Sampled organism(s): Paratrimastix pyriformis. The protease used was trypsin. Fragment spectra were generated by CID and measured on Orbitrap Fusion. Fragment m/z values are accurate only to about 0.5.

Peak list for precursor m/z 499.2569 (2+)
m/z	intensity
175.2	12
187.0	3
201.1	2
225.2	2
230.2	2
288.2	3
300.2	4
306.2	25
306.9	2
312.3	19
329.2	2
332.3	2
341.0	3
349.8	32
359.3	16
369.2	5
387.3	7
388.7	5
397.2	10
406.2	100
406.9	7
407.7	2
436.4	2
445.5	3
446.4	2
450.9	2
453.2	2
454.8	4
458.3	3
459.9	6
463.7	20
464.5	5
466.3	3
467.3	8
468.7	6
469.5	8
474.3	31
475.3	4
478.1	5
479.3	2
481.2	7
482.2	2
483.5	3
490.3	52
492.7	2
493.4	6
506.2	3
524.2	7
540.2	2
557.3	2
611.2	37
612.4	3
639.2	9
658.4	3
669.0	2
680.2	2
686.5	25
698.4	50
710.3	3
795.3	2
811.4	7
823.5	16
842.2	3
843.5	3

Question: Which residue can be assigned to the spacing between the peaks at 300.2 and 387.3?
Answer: Gap 87.1: serine (S), residue mass 87.0.

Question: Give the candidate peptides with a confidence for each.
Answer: {"ADLSHDAIR": 0.99}

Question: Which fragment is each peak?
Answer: y1 (175.2); b2 (187.0); y2 (288.2); b3 (300.2); y5(2+) (306.2); y6(2+) (349.8); y3 (359.3); b4-H2O (369.2); b4 (387.3); y7-H2O(2+) (397.2); y7(2+) (406.2); y8(2+) (463.7); y4 (474.3); y4 isotope (475.3); precursor-H2O(2+) (490.3); b5-H2O (506.2); b5 (524.2); y5 (611.2); y5 isotope (612.4); b6 (639.2); y6 (698.4); b7 (710.3); y7 (811.4); b8 (823.5)

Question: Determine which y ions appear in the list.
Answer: y1, y2, y3, y4, y5, y6, y7 and y8.

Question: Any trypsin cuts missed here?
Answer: No missed sites.

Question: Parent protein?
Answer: Ribosomal protein L28 (PAPYR_7201, A0ABQ8UG46), residues 105 to 113.

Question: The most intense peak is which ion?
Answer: The peak at m/z 406.2 comes from y7(2+), that is, the last 7 residues (LSHDAIR), charge 2+.